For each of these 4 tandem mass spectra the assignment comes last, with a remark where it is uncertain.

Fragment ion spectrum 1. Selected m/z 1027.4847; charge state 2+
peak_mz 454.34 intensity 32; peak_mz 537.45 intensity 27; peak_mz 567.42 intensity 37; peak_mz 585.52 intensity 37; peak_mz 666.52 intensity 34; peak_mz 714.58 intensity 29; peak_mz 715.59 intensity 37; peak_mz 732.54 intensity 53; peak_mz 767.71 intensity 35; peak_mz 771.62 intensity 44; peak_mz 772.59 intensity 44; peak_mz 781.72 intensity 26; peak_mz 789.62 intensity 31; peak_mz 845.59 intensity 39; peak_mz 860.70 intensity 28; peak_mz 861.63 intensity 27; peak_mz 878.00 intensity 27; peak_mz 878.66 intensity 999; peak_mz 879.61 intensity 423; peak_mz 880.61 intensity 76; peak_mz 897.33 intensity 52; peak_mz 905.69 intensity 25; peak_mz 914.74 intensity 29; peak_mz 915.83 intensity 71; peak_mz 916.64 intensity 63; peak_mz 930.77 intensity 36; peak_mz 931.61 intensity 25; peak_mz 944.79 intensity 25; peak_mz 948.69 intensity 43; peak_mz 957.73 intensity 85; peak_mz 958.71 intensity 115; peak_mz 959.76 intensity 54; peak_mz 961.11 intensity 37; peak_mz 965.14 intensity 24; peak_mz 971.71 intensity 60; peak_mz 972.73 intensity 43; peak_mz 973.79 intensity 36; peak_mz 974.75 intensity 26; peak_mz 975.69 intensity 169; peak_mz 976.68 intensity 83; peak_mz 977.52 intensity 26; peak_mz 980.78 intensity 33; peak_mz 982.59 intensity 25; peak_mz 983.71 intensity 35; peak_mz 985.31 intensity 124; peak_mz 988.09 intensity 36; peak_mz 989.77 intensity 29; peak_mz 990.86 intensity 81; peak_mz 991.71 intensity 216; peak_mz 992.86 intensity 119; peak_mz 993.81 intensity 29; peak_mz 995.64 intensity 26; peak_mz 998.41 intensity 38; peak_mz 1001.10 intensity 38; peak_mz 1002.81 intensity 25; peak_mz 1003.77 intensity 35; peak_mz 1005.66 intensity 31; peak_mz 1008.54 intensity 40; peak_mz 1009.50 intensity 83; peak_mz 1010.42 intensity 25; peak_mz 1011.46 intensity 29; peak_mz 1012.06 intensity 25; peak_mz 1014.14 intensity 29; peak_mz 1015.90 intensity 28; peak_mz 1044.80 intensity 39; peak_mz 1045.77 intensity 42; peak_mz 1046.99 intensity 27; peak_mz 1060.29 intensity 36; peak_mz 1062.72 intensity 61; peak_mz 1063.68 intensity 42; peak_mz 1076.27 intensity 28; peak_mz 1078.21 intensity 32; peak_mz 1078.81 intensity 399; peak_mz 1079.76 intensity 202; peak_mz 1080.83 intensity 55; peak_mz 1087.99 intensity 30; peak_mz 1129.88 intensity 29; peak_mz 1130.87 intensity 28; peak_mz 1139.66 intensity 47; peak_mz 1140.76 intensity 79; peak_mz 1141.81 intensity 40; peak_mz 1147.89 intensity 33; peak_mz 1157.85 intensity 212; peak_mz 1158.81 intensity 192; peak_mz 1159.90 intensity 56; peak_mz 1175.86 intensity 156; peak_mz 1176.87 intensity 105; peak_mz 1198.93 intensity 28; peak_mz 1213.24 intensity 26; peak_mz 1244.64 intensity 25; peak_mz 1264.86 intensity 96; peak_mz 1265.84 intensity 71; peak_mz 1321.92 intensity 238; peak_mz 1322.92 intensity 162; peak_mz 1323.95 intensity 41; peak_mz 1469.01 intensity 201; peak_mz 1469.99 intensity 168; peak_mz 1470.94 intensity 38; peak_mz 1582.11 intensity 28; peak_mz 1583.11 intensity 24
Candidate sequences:
- ENLDIFGWSIPDEDFQK via the M+1 peak, 0.99
Fragment annotation: 537.45 is y4 | 585.52 is b5 | 666.52 is y5 | 714.58 is b6-H2O | 715.59 is b6-NH3 | 732.54 is b6 | 771.62 is b7-H2O | 781.72 is y6 | 789.62 is b7 | 860.70 is y7-H2O | 878.66 is y7 | 879.61 is y7 13C | 957.73 is b8-H2O | 958.71 is b8-NH3 | 959.76 is b8-NH3 13C | 975.69 is b8 | 976.68 is b8 13C | 991.71 is y8 | 992.86 is y8 13C | 1044.80 is b9-H2O | 1045.77 is b9-NH3 | 1062.72 is b9 | 1063.68 is b9 13C | 1078.81 is y9 | 1079.76 is y9 13C | 1157.85 is b10-H2O | 1175.86 is b10 | 1176.87 is b10 13C | 1264.86 is y10 | 1265.84 is y10 13C | 1321.92 is y11 | 1322.92 is y11 13C | 1469.01 is y12 | 1469.99 is y12 13C | 1582.11 is y13 | 1583.11 is y13 13C

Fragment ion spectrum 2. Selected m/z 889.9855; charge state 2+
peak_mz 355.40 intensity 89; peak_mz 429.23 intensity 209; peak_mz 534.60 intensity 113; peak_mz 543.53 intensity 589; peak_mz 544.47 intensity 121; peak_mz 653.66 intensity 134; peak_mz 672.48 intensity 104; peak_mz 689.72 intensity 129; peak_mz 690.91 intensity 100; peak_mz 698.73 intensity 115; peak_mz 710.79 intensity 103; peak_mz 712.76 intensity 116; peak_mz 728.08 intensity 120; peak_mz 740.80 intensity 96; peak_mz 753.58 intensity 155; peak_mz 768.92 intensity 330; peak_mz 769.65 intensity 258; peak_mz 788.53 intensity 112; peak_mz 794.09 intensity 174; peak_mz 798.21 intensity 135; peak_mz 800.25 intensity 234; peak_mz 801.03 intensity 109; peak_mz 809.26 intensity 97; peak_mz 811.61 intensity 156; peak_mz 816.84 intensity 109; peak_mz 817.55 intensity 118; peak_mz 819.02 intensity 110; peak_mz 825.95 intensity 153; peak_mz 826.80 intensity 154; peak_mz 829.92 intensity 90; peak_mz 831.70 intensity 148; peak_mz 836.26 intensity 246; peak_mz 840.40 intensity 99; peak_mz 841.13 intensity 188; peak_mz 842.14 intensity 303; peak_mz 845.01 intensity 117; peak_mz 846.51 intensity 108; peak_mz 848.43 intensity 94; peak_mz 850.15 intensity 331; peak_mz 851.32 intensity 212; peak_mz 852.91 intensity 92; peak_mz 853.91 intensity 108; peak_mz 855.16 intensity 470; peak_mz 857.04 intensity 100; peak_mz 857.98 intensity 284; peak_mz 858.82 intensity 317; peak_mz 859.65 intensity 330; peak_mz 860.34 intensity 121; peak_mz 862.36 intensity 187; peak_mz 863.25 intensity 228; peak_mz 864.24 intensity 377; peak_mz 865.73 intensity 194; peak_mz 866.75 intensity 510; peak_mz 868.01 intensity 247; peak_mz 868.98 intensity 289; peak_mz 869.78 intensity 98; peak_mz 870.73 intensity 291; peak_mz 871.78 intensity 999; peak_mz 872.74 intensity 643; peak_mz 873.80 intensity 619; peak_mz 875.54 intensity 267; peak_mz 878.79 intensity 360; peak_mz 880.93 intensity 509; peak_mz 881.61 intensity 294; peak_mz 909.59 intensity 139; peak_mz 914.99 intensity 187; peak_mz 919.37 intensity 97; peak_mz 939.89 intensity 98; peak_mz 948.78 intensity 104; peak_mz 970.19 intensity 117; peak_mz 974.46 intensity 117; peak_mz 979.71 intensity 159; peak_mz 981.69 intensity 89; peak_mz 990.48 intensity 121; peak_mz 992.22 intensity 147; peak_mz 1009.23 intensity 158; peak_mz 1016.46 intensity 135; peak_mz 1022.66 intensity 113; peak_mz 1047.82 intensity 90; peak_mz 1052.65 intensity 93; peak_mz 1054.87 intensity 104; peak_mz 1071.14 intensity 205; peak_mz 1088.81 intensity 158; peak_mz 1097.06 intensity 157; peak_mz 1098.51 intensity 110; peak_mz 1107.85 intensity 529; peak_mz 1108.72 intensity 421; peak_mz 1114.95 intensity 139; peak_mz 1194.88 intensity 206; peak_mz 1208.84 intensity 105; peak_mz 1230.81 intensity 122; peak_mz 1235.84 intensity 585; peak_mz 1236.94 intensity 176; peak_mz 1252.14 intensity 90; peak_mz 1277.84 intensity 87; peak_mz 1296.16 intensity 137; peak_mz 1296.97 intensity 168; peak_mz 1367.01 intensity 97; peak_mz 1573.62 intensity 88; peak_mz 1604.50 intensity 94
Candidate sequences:
- KLIGATSPHNSEPGTIR via the M+1 peak, 0.90
Fragment annotation: 355.40 is b3 | 543.53 is y5 | 544.47 is y5 13C | 653.66 is b7-H2O | 672.48 is y6 | 712.76 is y14++ | 880.93 is precursor-H2O++ | 1088.81 is b11-H2O | 1107.85 is y10 | 1108.72 is y10 13C | 1194.88 is y11 | 1235.84 is b12 | 1236.94 is b12 13C | 1277.84 is y12-H2O | 1367.01 is y13

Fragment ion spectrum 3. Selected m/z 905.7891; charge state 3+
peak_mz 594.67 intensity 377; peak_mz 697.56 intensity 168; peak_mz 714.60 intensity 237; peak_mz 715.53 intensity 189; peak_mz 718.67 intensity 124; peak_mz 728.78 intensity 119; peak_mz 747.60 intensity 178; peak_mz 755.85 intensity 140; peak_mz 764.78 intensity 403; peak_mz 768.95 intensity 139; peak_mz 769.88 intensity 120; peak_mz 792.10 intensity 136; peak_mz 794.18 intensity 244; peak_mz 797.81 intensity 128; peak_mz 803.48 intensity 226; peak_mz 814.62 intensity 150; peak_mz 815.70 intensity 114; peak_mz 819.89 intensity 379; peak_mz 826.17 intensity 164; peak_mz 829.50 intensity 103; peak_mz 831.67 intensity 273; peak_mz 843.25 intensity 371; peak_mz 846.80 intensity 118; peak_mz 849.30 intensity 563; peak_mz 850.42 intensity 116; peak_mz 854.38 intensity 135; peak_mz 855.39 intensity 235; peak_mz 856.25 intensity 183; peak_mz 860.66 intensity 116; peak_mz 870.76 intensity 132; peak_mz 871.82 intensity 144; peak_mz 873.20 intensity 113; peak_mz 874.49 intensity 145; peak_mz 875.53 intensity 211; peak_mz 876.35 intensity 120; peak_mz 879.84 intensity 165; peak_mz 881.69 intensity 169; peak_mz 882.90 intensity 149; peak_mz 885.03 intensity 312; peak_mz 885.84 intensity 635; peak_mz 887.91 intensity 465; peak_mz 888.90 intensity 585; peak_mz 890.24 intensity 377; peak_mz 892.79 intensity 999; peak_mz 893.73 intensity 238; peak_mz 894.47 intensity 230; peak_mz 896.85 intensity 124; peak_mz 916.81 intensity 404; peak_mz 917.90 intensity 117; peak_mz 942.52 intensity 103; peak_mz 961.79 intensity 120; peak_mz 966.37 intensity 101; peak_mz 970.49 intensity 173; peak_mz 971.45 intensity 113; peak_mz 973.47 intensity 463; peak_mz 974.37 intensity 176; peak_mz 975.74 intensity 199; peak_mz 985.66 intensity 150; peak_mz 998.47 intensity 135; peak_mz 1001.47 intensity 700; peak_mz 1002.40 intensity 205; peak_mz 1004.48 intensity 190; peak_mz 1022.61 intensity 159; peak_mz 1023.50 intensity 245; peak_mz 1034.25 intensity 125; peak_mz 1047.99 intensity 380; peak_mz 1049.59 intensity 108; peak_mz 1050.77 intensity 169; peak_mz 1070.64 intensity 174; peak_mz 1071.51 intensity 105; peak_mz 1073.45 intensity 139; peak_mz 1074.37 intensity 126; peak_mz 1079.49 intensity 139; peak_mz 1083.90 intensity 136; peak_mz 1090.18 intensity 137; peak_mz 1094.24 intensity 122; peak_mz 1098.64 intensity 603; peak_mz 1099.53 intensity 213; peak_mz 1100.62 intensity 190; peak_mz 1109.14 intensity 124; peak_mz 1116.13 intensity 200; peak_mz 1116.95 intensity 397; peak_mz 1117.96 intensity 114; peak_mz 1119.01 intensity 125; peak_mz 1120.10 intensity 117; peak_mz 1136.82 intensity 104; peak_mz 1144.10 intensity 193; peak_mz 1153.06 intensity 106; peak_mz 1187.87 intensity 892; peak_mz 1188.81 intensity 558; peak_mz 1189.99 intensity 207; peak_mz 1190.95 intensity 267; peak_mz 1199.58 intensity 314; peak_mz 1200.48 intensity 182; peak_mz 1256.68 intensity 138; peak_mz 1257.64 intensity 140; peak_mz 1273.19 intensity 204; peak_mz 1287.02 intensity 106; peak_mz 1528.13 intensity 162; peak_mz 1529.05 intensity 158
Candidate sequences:
- GANSVEGVEASLWQVPETLSEDVLGK via the M+1 peak, 0.35
- GANSVEGVEASLWQ[+0.9840]VPETLSEDVLGK, 0.30
- GAN[+0.9840]SVEGVEASLWQVPETLSEDVLGK, 0.10
The extra dalton could be deamidation or an isotope peak.
Fragment annotation (best match): 764.78 is b15++ | 843.25 is b9 | 860.66 is y8 | 1001.47 is b11 | 1002.40 is b11 13C | 1050.77 is y19++ | 1187.87 is y11 | 1188.81 is y11 13C | 1199.58 is b23++

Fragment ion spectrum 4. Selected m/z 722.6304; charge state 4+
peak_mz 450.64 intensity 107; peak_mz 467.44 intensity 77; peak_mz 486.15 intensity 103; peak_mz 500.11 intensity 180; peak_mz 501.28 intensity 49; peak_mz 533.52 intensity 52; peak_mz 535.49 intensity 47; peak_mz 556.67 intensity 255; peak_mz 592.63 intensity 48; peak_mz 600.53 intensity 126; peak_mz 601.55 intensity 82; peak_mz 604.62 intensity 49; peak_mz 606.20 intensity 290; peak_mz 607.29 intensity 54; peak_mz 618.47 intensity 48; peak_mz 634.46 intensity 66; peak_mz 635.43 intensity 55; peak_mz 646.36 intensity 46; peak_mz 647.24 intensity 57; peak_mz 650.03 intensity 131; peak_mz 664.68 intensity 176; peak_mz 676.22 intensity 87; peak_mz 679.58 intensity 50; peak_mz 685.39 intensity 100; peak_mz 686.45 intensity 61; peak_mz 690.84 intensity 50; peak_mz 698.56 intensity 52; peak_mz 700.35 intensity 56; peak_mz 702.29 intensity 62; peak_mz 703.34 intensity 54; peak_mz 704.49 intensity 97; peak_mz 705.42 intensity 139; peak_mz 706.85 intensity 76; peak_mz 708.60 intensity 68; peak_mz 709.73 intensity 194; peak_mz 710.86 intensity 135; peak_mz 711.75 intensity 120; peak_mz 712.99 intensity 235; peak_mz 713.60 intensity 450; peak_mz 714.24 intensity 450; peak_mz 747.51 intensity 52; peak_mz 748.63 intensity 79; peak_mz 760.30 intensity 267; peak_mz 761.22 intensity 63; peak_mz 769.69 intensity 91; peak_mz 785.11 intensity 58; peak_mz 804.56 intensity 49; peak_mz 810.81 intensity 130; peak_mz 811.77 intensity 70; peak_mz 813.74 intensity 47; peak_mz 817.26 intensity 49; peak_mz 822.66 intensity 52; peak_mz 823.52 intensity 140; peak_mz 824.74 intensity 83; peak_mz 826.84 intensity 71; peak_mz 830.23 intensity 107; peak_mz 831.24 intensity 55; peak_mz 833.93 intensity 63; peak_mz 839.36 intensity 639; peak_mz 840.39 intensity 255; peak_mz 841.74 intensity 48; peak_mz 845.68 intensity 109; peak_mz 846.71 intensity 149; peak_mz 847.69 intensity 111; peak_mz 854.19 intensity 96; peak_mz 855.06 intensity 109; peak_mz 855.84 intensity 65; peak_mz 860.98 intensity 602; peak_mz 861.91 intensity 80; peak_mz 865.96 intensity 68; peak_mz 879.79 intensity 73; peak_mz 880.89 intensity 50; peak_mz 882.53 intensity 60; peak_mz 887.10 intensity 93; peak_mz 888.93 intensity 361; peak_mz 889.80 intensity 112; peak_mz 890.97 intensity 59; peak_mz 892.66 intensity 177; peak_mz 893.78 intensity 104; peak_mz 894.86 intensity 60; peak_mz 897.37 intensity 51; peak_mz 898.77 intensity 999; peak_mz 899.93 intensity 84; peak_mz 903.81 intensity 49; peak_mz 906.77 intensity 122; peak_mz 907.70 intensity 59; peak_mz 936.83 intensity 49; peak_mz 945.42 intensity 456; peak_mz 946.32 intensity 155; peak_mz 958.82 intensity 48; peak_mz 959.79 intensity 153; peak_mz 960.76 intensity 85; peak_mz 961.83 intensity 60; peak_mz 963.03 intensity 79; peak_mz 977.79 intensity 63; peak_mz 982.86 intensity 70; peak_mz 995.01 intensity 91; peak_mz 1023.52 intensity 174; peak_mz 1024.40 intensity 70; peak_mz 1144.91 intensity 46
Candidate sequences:
- GHILNLGHGVLVGTPEESVAHFFQ[+0.9840]TAR, 0.85
Fragment annotation: 606.20 is b12++ or y5-NH3 | 705.42 is b7 | 760.30 is y13++ | 810.81 is y14++ | 839.36 is y15++ | 860.98 is y24+++ | 888.93 is y16++ | 898.77 is y25+++ | 945.42 is y17++ | 995.01 is y18++ | 1023.52 is y19++

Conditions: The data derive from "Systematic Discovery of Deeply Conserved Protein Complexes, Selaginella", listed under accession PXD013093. The biological source of the sample is Selaginella moellendorffii. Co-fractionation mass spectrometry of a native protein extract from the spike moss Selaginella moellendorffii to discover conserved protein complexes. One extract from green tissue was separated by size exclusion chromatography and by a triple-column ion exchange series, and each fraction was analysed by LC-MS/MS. Proteolytic enzyme: trypsin. The spectra were recorded on Orbitrap Fusion Lumos. MS2 resolution: low (0.5 m/z tolerance).